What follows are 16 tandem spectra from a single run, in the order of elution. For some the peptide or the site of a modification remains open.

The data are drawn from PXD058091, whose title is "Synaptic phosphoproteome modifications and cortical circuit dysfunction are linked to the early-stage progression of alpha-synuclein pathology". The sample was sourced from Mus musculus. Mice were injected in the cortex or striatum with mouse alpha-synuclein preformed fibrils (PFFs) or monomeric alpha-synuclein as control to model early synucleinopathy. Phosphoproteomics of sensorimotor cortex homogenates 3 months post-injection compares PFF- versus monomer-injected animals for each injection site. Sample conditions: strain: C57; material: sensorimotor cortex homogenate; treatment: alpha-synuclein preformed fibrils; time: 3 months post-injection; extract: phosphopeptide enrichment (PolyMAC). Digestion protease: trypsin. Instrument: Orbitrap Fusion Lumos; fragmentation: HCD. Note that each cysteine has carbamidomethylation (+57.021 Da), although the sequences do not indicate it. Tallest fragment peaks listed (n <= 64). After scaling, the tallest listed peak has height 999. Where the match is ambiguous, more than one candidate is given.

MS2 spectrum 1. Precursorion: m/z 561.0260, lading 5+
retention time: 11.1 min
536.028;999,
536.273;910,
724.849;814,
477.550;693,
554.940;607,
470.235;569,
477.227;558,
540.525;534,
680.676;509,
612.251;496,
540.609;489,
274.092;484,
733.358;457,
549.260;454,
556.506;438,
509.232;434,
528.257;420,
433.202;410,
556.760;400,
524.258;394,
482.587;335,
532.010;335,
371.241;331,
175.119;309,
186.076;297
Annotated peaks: nothing assigned
Match: no confident match

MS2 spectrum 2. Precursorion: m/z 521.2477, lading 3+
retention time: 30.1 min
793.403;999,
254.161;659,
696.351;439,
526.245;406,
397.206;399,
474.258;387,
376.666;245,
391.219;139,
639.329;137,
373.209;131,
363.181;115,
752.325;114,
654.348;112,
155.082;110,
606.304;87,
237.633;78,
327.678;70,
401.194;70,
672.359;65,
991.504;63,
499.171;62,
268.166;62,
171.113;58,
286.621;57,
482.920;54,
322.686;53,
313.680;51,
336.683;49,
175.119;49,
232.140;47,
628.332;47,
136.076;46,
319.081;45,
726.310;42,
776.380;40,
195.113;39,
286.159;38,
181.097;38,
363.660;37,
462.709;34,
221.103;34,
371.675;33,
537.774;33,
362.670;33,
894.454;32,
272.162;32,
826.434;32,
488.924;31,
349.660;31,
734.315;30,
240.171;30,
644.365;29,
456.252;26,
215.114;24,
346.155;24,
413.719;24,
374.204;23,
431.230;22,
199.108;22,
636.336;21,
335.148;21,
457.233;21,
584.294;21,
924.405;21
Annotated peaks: nothing assigned
Match: none found

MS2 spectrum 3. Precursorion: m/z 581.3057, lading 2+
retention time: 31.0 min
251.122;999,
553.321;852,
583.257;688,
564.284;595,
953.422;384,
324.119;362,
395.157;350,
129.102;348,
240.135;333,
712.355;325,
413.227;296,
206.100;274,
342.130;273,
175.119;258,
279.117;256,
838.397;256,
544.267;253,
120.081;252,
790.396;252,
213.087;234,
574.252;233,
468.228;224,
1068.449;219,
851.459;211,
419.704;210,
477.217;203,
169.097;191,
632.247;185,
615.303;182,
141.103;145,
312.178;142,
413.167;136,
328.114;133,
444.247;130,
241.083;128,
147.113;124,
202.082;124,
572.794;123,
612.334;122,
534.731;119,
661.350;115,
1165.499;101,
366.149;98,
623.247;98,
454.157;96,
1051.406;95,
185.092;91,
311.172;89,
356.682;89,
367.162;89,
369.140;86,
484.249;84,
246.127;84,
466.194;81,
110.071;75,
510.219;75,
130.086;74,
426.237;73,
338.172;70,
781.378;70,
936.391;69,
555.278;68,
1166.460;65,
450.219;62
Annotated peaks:
175.119,y1
202.082,b2
477.217,b4
574.252,b5
572.794,prec-NH3^2
120.081,immonium F
Match: NSFQPVNSLR (30%) or PAAAAPPHHHR (10%) or anything else (60%)

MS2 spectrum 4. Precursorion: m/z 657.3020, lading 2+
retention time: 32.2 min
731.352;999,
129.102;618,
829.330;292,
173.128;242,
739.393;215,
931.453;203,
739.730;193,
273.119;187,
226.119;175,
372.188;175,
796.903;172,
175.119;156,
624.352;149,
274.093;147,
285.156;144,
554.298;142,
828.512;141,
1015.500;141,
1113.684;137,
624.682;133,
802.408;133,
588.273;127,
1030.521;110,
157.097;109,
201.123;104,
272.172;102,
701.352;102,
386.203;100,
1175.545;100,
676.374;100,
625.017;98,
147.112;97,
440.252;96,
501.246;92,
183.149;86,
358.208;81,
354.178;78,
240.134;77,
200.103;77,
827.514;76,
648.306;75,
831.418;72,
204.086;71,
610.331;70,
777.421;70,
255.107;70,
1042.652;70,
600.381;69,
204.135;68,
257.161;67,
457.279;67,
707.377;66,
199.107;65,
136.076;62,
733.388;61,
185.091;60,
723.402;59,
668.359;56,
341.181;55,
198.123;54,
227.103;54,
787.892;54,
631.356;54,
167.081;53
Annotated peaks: nothing assigned
Match: no peptide assigned

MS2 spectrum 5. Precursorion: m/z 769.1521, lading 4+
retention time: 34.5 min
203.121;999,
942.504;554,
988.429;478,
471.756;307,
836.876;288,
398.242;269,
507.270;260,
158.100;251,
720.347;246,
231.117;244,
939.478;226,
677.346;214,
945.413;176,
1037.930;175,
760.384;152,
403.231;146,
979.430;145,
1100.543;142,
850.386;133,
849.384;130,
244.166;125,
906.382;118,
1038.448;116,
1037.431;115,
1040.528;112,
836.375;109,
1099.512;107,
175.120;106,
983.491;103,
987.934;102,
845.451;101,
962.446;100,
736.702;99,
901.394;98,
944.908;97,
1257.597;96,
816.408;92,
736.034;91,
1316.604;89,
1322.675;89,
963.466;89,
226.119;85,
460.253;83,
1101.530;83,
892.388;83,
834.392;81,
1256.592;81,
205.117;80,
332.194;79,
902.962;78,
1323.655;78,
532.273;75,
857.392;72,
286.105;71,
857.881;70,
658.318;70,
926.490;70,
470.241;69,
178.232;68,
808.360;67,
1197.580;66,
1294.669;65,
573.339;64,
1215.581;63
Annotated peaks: nothing assigned
Match: none found

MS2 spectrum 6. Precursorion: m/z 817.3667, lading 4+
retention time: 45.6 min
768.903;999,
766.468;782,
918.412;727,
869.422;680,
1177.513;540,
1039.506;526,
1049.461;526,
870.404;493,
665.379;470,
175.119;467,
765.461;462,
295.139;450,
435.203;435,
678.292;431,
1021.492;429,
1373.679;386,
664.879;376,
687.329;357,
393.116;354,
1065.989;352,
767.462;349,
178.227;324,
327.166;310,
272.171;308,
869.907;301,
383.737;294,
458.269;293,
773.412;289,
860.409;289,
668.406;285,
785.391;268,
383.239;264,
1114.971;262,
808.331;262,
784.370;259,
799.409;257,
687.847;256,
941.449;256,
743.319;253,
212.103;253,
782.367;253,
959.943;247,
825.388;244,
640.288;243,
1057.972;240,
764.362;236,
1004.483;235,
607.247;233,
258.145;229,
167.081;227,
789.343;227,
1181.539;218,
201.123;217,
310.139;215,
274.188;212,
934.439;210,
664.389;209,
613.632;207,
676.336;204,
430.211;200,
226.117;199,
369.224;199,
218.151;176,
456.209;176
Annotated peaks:
218.151,y2
435.203,y4
607.247,y6
678.292,y7
1049.461,y10
1373.679,y13
687.329,y13^2
869.907,y16^2
918.412,y17^2
743.319,y20^3
258.145,b2
782.367,b7
1039.506,b10
201.123,y2-NH3
869.422,y17-H3PO4^2
959.943,y18-H3PO4^2
327.166,b3-H2O
764.362,b7-H2O
1021.492,b10-H2O
310.139,int. PPD
393.116,int. PNT(ph)
870.404,y16^2 iso1
Match: EKSPPDQSAVPNT(ph)PPST(ph)PVKLEEAGDGCAK (60%) or EKSPPDQSAVPNT(ph)PPS(ph)TPVKLEEAGDGCAK (25%) or anything else (15%)

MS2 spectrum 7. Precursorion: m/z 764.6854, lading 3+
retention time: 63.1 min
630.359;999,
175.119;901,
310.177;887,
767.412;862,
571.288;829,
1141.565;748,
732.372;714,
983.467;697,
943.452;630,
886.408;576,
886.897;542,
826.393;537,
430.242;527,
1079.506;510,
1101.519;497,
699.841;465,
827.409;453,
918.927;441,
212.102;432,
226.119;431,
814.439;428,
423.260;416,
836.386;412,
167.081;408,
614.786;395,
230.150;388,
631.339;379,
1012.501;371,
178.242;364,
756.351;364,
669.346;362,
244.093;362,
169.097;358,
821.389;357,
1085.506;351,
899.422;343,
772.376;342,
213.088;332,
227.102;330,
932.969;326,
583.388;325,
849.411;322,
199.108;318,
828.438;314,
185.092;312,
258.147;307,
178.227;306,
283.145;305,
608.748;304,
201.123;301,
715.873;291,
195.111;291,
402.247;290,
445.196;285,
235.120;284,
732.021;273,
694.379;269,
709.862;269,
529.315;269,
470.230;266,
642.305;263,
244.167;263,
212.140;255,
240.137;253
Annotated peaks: nothing assigned
Match: none found

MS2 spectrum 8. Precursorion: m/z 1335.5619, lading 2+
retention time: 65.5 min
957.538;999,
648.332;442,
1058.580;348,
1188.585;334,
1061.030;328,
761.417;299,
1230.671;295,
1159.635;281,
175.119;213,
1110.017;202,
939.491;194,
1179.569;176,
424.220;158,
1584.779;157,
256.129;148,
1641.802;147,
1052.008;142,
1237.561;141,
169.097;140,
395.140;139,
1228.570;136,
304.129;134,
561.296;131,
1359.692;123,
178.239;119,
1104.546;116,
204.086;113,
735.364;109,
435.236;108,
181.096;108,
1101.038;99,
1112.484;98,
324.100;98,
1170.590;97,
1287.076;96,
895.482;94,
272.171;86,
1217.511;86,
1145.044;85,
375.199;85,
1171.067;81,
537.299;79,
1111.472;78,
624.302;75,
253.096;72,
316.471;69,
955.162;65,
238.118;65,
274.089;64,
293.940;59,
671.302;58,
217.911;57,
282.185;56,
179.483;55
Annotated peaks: nothing assigned
Match: no reliable match

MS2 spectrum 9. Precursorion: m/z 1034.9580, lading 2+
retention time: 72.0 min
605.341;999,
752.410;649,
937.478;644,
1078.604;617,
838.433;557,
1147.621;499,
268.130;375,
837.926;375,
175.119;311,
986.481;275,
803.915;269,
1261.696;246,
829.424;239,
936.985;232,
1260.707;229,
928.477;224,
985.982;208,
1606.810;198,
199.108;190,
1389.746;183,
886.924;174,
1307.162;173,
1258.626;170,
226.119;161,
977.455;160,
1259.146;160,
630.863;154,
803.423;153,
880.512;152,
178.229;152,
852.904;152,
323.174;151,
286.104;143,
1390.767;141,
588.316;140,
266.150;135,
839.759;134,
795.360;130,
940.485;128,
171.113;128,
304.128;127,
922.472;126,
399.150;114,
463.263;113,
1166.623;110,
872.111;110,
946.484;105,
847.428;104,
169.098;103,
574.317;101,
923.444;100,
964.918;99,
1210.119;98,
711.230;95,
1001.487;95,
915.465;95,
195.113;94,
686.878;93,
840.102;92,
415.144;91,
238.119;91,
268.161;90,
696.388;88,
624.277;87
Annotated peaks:
175.119,y1
605.341,y5
752.410,y6
880.512,y7
1078.604,y9
199.108,b2
711.230,b6
588.316,y5-NH3
1147.621,y10-H3PO4
574.317,y10-H3PO4^2
1260.707,y11-H3PO4
630.863,y11-H3PO4^2
1389.746,y12-H3PO4
803.423,y14-H3PO4^2
886.924,y15-H3PO4^2
268.130,b3-H3PO4
171.113,a2
Match: TPS(ph)SEEIS(ph)PTKFPGLYR (95%)

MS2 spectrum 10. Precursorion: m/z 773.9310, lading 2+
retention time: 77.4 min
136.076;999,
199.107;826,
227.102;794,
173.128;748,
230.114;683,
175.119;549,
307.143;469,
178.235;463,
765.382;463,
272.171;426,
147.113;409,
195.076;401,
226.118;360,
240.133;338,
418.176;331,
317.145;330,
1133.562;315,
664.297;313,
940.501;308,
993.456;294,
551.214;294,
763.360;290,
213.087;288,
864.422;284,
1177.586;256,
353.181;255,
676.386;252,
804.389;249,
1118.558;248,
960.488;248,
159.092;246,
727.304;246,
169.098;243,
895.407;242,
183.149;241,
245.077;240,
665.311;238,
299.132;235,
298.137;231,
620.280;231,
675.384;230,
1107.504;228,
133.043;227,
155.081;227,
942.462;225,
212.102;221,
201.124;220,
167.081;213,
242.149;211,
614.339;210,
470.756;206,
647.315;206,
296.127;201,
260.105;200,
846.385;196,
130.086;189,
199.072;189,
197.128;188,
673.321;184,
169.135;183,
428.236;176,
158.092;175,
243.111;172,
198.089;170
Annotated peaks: nothing assigned
Match: no peptide assigned

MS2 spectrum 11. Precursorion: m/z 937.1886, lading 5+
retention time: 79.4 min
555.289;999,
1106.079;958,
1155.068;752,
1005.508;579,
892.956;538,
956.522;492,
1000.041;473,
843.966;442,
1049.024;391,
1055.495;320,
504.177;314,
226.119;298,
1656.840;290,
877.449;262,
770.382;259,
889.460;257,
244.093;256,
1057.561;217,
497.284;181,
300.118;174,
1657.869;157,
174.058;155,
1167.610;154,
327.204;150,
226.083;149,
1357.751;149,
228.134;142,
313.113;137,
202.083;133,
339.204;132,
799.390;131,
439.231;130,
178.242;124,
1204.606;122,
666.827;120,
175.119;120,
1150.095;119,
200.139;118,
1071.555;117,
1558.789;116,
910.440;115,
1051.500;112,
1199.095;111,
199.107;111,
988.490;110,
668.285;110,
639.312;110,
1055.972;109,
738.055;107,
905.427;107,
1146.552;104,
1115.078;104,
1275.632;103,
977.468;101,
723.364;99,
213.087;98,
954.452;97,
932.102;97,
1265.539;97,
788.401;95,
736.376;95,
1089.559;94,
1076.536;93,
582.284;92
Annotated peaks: nothing assigned
Match: no peptide assigned

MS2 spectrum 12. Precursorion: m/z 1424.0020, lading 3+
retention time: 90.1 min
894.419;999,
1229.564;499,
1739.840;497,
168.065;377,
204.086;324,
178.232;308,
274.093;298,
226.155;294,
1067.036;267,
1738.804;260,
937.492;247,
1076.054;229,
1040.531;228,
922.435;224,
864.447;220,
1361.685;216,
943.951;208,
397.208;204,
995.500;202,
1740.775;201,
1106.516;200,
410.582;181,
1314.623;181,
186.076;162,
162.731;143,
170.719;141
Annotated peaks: nothing assigned
Match: unassigned

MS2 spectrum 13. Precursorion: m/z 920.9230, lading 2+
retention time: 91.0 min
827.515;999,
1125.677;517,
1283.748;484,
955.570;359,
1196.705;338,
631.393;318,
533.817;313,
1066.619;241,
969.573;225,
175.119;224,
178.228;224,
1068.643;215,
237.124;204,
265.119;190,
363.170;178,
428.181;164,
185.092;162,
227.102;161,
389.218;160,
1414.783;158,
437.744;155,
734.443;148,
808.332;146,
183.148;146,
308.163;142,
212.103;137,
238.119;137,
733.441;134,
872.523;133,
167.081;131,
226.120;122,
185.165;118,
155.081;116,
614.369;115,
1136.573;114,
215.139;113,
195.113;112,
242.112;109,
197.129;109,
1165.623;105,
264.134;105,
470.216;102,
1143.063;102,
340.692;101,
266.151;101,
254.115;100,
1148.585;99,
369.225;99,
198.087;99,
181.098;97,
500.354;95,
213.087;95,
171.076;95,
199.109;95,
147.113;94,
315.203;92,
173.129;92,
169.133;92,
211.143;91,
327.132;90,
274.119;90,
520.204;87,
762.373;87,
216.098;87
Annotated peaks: nothing assigned
Match: not identified

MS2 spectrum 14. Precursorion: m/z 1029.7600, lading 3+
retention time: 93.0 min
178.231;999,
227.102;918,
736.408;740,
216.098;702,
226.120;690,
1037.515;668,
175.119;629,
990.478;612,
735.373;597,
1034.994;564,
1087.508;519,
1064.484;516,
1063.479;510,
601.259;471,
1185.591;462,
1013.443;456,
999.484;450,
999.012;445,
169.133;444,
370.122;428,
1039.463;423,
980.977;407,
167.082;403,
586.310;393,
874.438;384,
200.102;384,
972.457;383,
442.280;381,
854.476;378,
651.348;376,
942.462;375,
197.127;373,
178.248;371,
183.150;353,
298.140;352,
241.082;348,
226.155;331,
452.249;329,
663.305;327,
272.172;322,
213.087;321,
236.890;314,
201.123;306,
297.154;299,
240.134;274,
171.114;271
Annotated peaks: nothing assigned
Match: no confident match

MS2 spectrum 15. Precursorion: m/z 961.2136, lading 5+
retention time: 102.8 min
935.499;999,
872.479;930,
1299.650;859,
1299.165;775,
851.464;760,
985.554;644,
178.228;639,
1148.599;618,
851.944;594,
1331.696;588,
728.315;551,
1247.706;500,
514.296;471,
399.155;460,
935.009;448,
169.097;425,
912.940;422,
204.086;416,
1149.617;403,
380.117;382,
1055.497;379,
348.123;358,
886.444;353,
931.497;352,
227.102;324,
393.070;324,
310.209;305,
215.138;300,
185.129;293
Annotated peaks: nothing assigned
Match: not identified

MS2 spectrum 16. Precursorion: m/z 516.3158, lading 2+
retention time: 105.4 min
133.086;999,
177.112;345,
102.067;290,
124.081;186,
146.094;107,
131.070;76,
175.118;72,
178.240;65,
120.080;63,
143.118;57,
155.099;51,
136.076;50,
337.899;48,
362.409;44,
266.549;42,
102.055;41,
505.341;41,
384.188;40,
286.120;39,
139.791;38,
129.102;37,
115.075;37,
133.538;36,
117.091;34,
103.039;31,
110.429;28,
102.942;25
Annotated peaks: nothing assigned
Match: unknown